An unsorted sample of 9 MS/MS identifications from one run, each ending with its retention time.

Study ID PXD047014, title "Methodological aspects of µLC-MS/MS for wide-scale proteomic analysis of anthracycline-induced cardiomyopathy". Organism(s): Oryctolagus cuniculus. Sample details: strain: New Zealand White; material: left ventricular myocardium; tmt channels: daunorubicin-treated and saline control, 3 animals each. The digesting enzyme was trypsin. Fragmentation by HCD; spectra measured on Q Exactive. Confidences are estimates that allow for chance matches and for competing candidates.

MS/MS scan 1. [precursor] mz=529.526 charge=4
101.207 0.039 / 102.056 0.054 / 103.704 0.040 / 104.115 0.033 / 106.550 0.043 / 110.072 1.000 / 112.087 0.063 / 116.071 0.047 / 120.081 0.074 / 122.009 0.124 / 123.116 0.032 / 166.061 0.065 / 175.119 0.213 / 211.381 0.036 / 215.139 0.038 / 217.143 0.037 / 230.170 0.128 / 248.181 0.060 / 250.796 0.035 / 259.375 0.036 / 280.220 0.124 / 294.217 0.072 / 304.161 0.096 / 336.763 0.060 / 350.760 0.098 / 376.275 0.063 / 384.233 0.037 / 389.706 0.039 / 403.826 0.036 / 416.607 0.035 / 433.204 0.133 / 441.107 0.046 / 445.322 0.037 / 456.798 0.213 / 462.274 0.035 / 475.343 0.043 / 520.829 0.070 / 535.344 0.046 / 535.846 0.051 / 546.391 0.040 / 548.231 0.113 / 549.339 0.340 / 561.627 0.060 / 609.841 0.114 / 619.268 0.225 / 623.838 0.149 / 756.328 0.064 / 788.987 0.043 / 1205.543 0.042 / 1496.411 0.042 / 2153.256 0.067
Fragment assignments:
y1 175.119
y2 304.161
y3 433.204
y4 548.231
y5 619.268
y6 756.328
b1²⁺ 294.217
b2²⁺ 350.760
b4²⁺ 456.798
b6²⁺ 520.829
b7²⁺ 549.339
b8²⁺ 623.838
b12³⁺ 561.627
imm E 102.056
imm H 110.072
imm R-NH3 112.087
whole tag 230.170
Suggested sequence: [+229.1629]-K[+229.1629]IPDAGGC[+45.9877]LHADEER - confident, 99%
RT: 143.3 min

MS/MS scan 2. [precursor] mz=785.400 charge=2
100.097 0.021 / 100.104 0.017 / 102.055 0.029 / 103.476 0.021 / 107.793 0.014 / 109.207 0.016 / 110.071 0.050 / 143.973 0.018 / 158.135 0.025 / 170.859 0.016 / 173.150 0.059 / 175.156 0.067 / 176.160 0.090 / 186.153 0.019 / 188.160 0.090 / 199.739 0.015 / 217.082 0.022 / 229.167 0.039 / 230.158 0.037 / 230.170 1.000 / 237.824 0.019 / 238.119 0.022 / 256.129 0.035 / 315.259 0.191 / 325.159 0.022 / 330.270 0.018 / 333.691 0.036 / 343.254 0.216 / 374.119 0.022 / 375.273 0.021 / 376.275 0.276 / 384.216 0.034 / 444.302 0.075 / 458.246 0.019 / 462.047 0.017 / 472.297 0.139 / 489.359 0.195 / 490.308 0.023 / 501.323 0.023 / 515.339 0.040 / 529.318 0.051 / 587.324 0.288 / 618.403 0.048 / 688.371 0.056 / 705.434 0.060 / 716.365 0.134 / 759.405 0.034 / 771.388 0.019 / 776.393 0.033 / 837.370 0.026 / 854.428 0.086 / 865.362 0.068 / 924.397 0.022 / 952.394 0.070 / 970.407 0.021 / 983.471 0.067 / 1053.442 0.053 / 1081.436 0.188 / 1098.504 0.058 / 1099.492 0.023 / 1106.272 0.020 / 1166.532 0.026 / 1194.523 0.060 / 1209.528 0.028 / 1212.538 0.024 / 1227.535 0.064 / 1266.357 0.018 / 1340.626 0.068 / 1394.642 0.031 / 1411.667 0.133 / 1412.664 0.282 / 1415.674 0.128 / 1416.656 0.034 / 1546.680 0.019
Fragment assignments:
y1 376.275
y2 489.359
y3 618.403
y4 705.434
y5 854.428
y6 983.471
y7 1098.504
y8 1227.535
b1 343.254
b2 472.297
b3 587.324
b4 716.365
b5 865.362
b6 952.394
b7 1081.436
b8 1194.523
y8-H2O 1209.528
a1 315.259
a2 444.302
a4 688.371
a5 837.370
a6 924.397
a7 1053.442
a8 1166.532
p-H2O²⁺ 776.393
SE internal 217.082
EDE internal 374.119
imm E 102.055
whole tag 230.170
Suggested sequence: [+229.1629]-LEDEC[+45.9877]SELK[+229.1629] - confident, 99%
RT: 175.8 min

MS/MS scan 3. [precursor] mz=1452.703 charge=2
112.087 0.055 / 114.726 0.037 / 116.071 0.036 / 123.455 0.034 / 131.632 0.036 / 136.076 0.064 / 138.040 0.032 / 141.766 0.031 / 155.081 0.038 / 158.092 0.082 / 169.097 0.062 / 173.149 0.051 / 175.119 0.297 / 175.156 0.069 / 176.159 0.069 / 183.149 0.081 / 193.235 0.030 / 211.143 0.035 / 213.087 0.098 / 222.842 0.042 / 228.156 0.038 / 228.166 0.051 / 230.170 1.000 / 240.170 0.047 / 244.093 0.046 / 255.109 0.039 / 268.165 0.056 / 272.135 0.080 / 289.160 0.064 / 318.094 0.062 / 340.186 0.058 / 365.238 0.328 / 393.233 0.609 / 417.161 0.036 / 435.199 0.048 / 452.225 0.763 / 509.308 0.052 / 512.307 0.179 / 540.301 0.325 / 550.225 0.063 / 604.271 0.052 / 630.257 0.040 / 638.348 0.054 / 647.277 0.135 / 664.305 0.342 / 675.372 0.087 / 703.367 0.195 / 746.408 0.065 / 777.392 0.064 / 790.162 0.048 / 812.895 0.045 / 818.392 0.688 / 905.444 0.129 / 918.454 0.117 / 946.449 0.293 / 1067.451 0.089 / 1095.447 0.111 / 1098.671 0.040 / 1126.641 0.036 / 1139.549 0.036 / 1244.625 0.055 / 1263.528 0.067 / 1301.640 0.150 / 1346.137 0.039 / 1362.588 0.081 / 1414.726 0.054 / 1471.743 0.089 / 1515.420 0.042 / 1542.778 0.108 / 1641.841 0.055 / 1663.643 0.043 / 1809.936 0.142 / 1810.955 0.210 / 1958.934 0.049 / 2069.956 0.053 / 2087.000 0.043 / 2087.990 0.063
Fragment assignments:
y1 175.119
y2 289.160
y3 452.225
y5 664.305
y6 777.392
y7 905.444
y10 1244.625
y11 1301.640
y12 1414.726
y13 1471.743
y14 1542.778
y15 1641.841
y17 1809.936
y18 1958.934
y19 2087.000
b1 393.233
b2 540.301
b3 703.367
b4 818.392
b5 946.449
b6 1095.447
b8 1263.528
b9 1362.588
y1-NH3 158.092
y2-NH3 272.135
y3-NH3 435.199
y4-NH3 550.225
y5-NH3 647.277
y19-NH3 2069.956
a1 365.238
a2 512.307
a3 675.372
a5 918.454
a6 1067.451
GP internal 155.081
PA internal 169.097
PI-CO internal 183.149
PI internal 211.143
PD internal 213.087
DQ internal 244.093
PAV internal 268.165
C[+45.9877]PA internal 318.094
PIE internal 340.186
C[+45.9877]PAV internal 417.161
PAVAGL internal 509.308
imm R-NH3 112.087
imm Y 136.076
whole tag 230.170
y19 M+1 2087.990
Suggested sequence: [+229.1629]-YFYDQC[+45.9877]PAVAGLGPIEQLPDYNR - confident, 99%
RT: 242.7 min

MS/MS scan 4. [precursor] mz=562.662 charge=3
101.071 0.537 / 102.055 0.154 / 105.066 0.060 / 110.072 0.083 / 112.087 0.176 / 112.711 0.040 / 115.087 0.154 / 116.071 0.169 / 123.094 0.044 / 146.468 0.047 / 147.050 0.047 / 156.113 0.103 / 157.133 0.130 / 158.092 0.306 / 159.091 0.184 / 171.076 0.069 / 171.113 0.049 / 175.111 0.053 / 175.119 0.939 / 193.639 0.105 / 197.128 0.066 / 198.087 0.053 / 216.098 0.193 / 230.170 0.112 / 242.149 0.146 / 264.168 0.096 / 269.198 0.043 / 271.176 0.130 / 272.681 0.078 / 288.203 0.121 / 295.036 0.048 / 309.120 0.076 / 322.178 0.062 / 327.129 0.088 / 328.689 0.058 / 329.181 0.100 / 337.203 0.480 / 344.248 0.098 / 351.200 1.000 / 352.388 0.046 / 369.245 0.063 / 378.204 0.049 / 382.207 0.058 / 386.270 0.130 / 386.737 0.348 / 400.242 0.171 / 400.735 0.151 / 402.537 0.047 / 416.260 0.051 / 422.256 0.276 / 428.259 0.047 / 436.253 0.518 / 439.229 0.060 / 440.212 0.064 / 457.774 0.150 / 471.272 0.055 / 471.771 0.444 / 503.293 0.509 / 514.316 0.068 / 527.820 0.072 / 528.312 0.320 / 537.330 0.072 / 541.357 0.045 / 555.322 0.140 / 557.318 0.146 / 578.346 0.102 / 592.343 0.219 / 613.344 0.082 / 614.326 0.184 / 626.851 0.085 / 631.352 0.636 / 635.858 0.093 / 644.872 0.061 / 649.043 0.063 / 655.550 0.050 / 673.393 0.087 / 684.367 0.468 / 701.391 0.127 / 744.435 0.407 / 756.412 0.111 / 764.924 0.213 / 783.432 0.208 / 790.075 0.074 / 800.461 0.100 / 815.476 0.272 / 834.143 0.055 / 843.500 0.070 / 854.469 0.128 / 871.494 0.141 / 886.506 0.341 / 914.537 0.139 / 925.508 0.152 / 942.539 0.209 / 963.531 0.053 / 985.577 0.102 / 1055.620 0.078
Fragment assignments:
y1 175.119
y2 288.203
y3 416.260
y4 503.293
y5 631.352
y6 744.435
y7 815.476
y8 886.506
y9 985.577
b1 386.270
b1²⁺ 193.639
b3 701.391
b3²⁺ 351.200
b4 800.461
b4²⁺ 400.735
b5 871.494
b5²⁺ 436.253
b6 942.539
b6²⁺ 471.771
b7 1055.620
b7²⁺ 528.312
b8²⁺ 592.343
b9²⁺ 635.858
y1-NH3 158.092
y2-NH3 271.176
y5-H2O 613.344
y5-NH3 614.326
b2-NH3 555.322
b3-NH3 684.367
b4-NH3 783.432
b5-NH3 854.469
b6-NH3 925.508
b9-H2O²⁺ 626.851
a3 673.393
a5 843.500
a6 914.537
VA internal 171.113
QS-H2O internal 198.087
QS internal 216.098
LQ internal 242.149
LQS internal 329.181
imm Q 101.071
imm E 102.055
imm R-NH3 112.087
imm W 159.091
whole tag 230.170
Suggested sequence: [+229.1629]-RWEVAALQSQLR - confident, 99%
RT: 163.6 min

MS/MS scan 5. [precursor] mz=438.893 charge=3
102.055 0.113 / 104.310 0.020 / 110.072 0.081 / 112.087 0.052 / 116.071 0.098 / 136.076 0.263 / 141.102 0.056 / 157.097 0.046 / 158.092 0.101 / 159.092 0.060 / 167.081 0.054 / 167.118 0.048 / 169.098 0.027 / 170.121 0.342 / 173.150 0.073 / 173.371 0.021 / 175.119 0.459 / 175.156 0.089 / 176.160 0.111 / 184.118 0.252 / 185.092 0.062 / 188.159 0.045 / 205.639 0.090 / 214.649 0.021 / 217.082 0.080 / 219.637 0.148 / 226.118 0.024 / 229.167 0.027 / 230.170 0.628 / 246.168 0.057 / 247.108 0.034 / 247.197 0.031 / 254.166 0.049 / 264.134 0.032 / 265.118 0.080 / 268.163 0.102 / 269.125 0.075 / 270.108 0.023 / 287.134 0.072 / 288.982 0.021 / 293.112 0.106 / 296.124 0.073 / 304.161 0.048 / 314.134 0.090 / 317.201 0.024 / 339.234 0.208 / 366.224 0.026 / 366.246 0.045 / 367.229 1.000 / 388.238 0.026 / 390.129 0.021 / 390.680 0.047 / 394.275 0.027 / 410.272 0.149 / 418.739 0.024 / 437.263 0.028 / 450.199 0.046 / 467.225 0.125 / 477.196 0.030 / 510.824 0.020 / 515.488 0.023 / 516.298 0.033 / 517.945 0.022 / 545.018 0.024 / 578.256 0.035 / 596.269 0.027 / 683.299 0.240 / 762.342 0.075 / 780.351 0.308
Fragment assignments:
y1 175.119
y2 304.161
y3 467.225
y4 596.269
y5 683.299
y6 780.351
y6²⁺ 390.680
b1 367.229
b1²⁺ 184.118
b2²⁺ 219.637
b3²⁺ 268.163
y1-NH3 158.092
y2-NH3 287.134
y3-NH3 450.199
y4-H2O 578.256
y6-H2O 762.342
a1 339.234
a2 410.272
AP-CO internal 141.102
PS-CO internal 157.097
PS-H2O internal 167.081
AP internal 169.098
PS internal 185.092
SE internal 217.082
EY-CO internal 265.118
EY internal 293.112
PSE-H2O internal 296.124
PSE internal 314.134
PSEY internal 477.196
imm E 102.055
imm H 110.072
imm R-NH3 112.087
imm Y 136.076
whole tag 230.170
Suggested sequence: [+229.1629]-HAPPSEYER - confident, 99%
RT: 56.5 min

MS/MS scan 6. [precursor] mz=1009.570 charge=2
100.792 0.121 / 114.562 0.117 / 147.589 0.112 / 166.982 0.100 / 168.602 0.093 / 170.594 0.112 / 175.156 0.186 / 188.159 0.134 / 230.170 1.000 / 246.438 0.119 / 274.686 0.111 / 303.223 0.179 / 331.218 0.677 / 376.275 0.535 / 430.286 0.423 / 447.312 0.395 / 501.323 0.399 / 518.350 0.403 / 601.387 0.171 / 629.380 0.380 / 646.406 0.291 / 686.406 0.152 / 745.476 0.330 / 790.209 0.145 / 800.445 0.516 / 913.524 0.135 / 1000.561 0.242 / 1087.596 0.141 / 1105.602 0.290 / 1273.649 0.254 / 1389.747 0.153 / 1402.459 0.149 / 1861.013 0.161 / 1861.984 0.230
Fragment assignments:
y1 376.275
y2 447.312
y3 518.350
y4 646.406
y5 745.476
y9 1105.602
y12 1389.747
b1 331.218
b2 430.286
b3 501.323
b4 629.380
b5 686.406
b6 800.445
b7 913.524
b8 1000.561
b9 1087.596
b11 1273.649
a1 303.223
a4 601.387
whole tag 230.170
Suggested sequence: [+229.1629]-TVAQGNLSSADVQAAK[+229.1629] - confident, 99%
RT: 133.8 min

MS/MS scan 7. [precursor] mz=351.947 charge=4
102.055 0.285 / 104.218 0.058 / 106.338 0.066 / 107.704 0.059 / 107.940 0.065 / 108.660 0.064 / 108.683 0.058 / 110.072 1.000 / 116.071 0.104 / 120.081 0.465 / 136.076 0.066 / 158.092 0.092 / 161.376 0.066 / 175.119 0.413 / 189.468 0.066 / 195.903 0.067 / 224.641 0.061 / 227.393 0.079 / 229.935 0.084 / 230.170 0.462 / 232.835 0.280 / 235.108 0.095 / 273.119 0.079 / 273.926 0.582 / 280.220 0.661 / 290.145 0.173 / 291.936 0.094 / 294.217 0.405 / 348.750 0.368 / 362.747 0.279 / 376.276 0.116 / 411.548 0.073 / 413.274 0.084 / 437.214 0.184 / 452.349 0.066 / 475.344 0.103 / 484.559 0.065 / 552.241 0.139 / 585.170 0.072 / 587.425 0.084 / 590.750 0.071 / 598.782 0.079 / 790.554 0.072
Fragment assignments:
y1 175.119
y2 290.145
y3 437.214
y4 552.241
b1 587.425
b1²⁺ 294.217
b2²⁺ 362.747
y1-NH3 158.092
y2-NH3 273.119
imm E 102.055
imm H 110.072
imm F 120.081
whole tag 230.170
Suggested sequence: [+229.1629]-K[+229.1629]HEDFDR - confident, 99%
RT: 63.0 min

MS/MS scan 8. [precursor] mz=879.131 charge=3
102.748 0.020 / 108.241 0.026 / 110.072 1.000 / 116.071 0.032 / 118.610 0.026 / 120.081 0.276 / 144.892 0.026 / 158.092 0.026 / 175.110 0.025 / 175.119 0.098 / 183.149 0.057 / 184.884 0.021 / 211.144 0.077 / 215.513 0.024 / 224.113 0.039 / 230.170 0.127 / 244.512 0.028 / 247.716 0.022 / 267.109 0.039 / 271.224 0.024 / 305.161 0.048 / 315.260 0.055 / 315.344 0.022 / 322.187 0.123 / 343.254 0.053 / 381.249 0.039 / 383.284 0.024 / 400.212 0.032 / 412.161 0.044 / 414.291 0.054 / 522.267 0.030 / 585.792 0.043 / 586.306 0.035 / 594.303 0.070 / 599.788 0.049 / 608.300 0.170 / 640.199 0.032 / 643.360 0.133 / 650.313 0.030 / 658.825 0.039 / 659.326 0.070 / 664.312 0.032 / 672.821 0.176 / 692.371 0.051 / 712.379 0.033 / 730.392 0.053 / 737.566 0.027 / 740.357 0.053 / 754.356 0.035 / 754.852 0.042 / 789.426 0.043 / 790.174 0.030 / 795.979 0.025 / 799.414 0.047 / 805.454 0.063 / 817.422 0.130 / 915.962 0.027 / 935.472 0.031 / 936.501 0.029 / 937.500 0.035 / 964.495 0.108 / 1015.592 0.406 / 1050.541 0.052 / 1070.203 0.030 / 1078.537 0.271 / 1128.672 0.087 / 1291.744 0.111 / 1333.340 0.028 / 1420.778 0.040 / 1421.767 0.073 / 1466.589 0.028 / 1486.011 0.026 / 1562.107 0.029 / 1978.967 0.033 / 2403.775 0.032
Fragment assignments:
y1 175.119
y2 322.187
y4 522.267
y6 692.371
y7 805.454
y9 1015.592
y10 1128.672
y11 1291.744
y12 1420.778
b1 343.254
b2 414.291
b4 643.360
b5 730.392
b6 817.422
b7 964.495
b8 1078.537
b9²⁺ 608.300
b10²⁺ 672.821
b11²⁺ 754.356
b14²⁺ 915.962
y1-NH3 158.092
y2-NH3 305.161
b5-H2O 712.379
b6-H2O 799.414
b9-NH3²⁺ 599.788
b10-NH3²⁺ 664.312
a1 315.260
a6 789.426
a7 936.501
a8 1050.541
LP-CO internal 183.149
LP internal 211.144
HE internal 267.109
PILG internal 381.249
imm H 110.072
imm F 120.081
whole tag 230.170
b11²⁺ M+1 754.852
Suggested sequence: [+229.1629]-IANDSSFNHEYLPILGLAEFR - confident, 99%
RT: 243.6 min

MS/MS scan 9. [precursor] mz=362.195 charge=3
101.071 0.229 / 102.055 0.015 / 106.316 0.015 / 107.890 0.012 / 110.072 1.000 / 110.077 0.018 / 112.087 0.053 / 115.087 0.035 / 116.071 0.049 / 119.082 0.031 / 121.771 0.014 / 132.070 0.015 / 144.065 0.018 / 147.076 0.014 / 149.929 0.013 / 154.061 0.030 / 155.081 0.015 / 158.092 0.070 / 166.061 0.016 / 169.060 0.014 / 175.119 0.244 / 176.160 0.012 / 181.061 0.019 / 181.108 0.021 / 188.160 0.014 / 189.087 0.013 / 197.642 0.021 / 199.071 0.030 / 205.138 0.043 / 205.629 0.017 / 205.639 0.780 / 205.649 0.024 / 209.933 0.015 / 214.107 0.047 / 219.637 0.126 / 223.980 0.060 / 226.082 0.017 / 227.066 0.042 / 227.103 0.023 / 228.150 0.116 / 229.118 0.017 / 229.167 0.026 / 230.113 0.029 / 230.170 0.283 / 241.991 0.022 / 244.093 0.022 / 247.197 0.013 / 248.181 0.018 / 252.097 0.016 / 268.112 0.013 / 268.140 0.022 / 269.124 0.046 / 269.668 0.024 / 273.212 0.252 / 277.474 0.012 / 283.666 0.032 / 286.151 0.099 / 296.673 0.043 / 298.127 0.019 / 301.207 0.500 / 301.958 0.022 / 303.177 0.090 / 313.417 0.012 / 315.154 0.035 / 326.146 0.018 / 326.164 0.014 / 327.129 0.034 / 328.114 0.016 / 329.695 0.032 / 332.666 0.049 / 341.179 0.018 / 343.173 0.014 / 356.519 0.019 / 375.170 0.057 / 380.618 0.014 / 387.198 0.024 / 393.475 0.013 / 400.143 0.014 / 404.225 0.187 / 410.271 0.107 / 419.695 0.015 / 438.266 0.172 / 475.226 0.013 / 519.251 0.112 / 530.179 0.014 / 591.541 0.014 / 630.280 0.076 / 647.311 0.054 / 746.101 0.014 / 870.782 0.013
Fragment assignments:
y1 175.119
y2 303.177
y3 404.225
y4 519.251
y5 647.311
b1 301.207
b2 438.266
b2²⁺ 219.637
b3²⁺ 283.666
b4²⁺ 341.179
y1-NH3 158.092
y2-NH3 286.151
y3-NH3 387.198
y5-NH3 630.280
y5-H2O²⁺ 315.154
b4-NH3²⁺ 332.666
a1 273.212
a2 410.271
p-NH3³⁺ 356.519
TQ internal 230.113
QD internal 244.093
imm Q 101.071
imm H 110.072
imm R-NH3 112.087
whole tag 230.170
Suggested sequence: [+229.1629]-AHQDTQR - confident, 99%
RT: 3.4 min